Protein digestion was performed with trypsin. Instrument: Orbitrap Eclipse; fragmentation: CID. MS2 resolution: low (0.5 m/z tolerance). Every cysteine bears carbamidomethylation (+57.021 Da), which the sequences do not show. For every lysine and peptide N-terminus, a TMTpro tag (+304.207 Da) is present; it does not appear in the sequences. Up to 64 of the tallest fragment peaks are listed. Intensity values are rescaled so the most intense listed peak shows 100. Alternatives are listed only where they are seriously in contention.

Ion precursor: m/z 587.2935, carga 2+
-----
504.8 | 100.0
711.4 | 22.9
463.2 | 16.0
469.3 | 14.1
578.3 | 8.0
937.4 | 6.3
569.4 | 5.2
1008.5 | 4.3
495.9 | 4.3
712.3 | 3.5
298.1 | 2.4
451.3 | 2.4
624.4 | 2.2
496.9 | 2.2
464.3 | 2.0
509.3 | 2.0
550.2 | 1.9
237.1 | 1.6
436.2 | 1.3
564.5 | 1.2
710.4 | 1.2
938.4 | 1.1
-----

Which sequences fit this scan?
MSTSPEAF
Reliability: 0.99

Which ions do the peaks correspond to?
711.4 is b(4) | 463.2 is y(4) | 578.3 is parent-H2O++ | 937.4 is b(6) | 1008.5 is b(7) | 712.3 is b(4) M+1 | 624.4 is b(3) | 464.3 is y(4) M+1 | 550.2 is y(5) | 237.1 is y(2) | 436.2 is b(1) | 938.4 is b(6) M+1

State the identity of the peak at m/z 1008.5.
The peak at m/z 1008.5 is assigned to b(7), which represents the first 7 residues (MSTSPEA), charge 1+.

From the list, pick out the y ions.
y2, y4 and y5.